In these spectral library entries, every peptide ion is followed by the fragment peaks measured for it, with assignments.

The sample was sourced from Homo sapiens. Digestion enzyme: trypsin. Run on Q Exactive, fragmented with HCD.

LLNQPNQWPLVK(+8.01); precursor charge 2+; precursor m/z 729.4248
<pre>
101.072 : 1259 Imm-Q
120.081 : 951
132.077 : 3577
136.076 : 657
137.104 : 1316
137.116 : 749 y1-H2O
155.127 : 2178 y1
169.097 : 475
173.129 : 591
183.149 : 1300
187.144 : 2991
197.129 : 524
199.181 : 5771 a2
201.124 : 507
211.144 : 1863
214.119 : 4231
215.139 : 3718
226.083 : 1655
227.175 : 3958 b2
228.135 : 1161
243.109 : 3557
252.180 : 499
254.196 : 1415 y2
310.213 : 894 internal PLV
327.203 : 2827
333.156 : 571
340.161 : 2148 internal NQP
341.219 : 1781 b3
354.201 : 916
356.193 : 758 internal LNQ
358.243 : 1543
464.333 : 7900 y4
469.278 : 615 b4
495.284 : 862 y8^2
498.246 : 665
526.240 : 1158 internal PNQW
550.309 : 780
565.787 : 973
598.817 : 677
599.320 : 690
610.340 : 646
637.270 : 702
650.410 : 1440 y5
684.375 : 831
707.399 : 1708
708.392 : 568
736.377 : 524 internal PNQWPL
785.420 : 1302
807.335 : 534
830.469 : 1453
835.441 : 734
892.512 : 1029 y7
904.461 : 680
920.424 : 960
921.445 : 569
922.488 : 1874
932.480 : 682
989.568 : 10000 y8
1019.524 : 3167
1033.511 : 710
1100.605 : 1061 y9-NH3
1130.569 : 3342
1231.643 : 1492
1232.665 : 537
</pre>
Probability: 99%

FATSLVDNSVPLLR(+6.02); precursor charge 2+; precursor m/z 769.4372
<pre>
110.071 : 682
120.081 : 6240 Imm-F
127.087 : 1608
136.076 : 1642
137.117 : 670
143.118 : 609
147.113 : 679
155.082 : 1719
159.092 : 693
169.097 : 1238
171.077 : 1053 internal TS-H2O
173.128 : 928 internal SL-CO
181.139 : 2080 y1
185.165 : 634 internal LV-CO
189.087 : 733 internal TS
191.118 : 3015 a2
197.128 : 894 internal VP
201.123 : 1868 internal SL
211.143 : 637 internal PL
213.160 : 631 internal LV
215.139 : 1061
219.113 : 4226 b2
226.119 : 1713
252.135 : 1283
256.130 : 649
284.160 : 1801 internal SVP
309.156 : 2015
320.160 : 1135 b3
327.165 : 1224
330.181 : 752
355.198 : 1642
371.171 : 1537
383.230 : 671
389.184 : 1702 b4-H2O
394.246 : 630 y7-NH3^2
412.257 : 801
422.239 : 1251
440.253 : 825
460.310 : 635
474.270 : 863
484.251 : 726
487.334 : 1403 y4-NH3
492.279 : 886 a5
493.278 : 1017
502.266 : 1227 b5-H2O
504.360 : 7803 y4
520.279 : 895 b5
521.303 : 878
551.320 : 709
601.332 : 664 b6-H2O
603.425 : 1188 y5
690.461 : 2411 y6
804.505 : 4851 y7
858.483 : 911
919.532 : 8696 y8
927.589 : 2925
998.624 : 2303
1001.572 : 679 y9-NH3
1018.601 : 10000 y9
1097.686 : 1982
1098.705 : 1382
1131.685 : 2249 y10
1218.715 : 2347 y11
1319.744 : 1017
</pre>
Probability: 99%

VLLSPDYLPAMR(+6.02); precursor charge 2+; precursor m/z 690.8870
<pre>
110.072 : 779
120.081 : 3596
129.103 : 1006
130.087 : 595
136.076 : 839 Imm-Y
147.113 : 905
159.092 : 708
167.020 : 460
169.097 : 472 internal PA
173.128 : 1174 internal LS-CO
175.119 : 502
176.108 : 1033
181.139 : 941 y1
183.149 : 498 internal LP-CO
185.092 : 591 internal SP
185.165 : 6470 a2
187.108 : 892
199.181 : 2219 internal LL-CO
201.124 : 2358 internal LS
211.145 : 435 internal LP
213.088 : 1410 internal PD
213.160 : 9438 b2
217.134 : 906
221.129 : 885
227.176 : 1650 internal LL
231.114 : 440
244.167 : 701
282.180 : 499 internal LPA
294.181 : 1098
296.198 : 466 internal LLS-H2O
314.207 : 622 internal LLS
323.135 : 1179
326.245 : 1620 b3
328.224 : 618
376.150 : 1030 internal PDY
413.276 : 487 b4
442.211 : 667
463.244 : 916 y4-NH3
470.205 : 725
480.270 : 4368 y4
484.753 : 2462 y8^2
489.236 : 454 internal PDYL
528.269 : 571 y9^2
541.286 : 1183
577.828 : 1456
579.283 : 905
593.354 : 1159 y5
656.283 : 465
727.363 : 2649
756.417 : 4382 y6
808.401 : 810
869.443 : 768
871.444 : 1459 y7
912.448 : 511
913.444 : 1705
940.499 : 898
941.483 : 459
968.498 : 10000 y8
1055.530 : 4985 y9
1059.604 : 684
1087.604 : 620
1154.630 : 1255
1155.596 : 645
1168.616 : 3477 y10
</pre>
Probability: 99%

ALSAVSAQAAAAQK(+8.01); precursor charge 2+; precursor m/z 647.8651
<pre>
120.081 : 947
133.222 : 525
137.104 : 823
155.128 : 2571 y1
157.134 : 4175 a2
159.077 : 1387 internal SA
185.129 : 3499 b2
217.134 : 1580
221.129 : 1151
245.129 : 1678
254.150 : 2539 b3-H2O
258.145 : 1154 internal SAV
272.160 : 1987 b3
298.544 : 583
302.196 : 1166
315.205 : 698 a4
325.188 : 2925 b4-H2O
328.166 : 756
329.184 : 744 internal AVSA
343.198 : 966 b4
354.223 : 1296 y3
371.224 : 578
399.250 : 10000
425.263 : 1334 y4
448.637 : 607
451.144 : 614
496.295 : 1467 y5
536.276 : 599
567.335 : 912 y6
629.353 : 2075
695.392 : 1259 y7
766.427 : 2087 y8
853.337 : 604
853.464 : 7461 y9
952.527 : 1840 y10
1110.594 : 1978 y12
1120.175 : 773
</pre>
Probability: 99%